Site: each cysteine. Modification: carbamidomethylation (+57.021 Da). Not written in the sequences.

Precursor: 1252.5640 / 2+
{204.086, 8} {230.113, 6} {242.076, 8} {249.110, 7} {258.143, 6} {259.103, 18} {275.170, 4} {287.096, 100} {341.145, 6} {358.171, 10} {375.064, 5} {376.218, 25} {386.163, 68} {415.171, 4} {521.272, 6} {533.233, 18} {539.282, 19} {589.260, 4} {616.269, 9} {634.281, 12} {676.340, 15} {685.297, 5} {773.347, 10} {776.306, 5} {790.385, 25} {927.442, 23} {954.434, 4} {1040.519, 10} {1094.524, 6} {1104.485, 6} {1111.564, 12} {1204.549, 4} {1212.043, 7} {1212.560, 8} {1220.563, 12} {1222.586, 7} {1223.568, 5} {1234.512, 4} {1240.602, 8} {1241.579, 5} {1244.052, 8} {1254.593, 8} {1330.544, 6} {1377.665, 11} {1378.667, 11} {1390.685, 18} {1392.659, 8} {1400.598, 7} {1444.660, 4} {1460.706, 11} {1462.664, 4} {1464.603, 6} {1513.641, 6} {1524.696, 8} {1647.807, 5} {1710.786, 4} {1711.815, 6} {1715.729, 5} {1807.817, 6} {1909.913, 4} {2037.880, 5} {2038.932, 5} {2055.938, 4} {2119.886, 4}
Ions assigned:
275.17: y2 +QK
376.22: y3 +T
539.28: y4 +Y
676.34: y5 +H
790.39: y6 +N
927.44: y7 +H
1040.52: y8 +L
1111.56: y9 +A
1240.60: y10 +E
1377.67: y11 +H
1524.70: y12 +M[Oxidation]
1710.79: y14 +SV
634.28: b6
258.14: y2-NH3
521.27: y4-H2O
1094.52: y9-NH3
1222.59: y10-H2O
1223.57: y10-NH3
1460.71: y12-CH4SO
616.27: b6-H2O
776.31: b7-H2O
1220.56: precursor-CH4SO++
1244.05: precursor-NH3++
415.17: int. NHY
1378.67: y11 iso1
Peptide call: EGNVFSCSVM[Oxidation]HEALHNHYTQK
Match confidence: secure, 99%
Lower-ranked matches: none found
Modifications: oxidation on M10; Calculated monoisotopic mass: 2503.1009 Da; Explained intensity: 39%; Cleavages seen: 13 of 20; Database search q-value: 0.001; Neutral mass: 2503.113 Da; Residues the ladder does not order: E1-S6, S8-V9, Q20-K21

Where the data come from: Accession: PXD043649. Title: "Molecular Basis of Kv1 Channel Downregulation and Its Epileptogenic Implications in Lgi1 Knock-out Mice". The material is from Mus musculus. Digestion enzyme: trypsin. Instrument used: Q Exactive.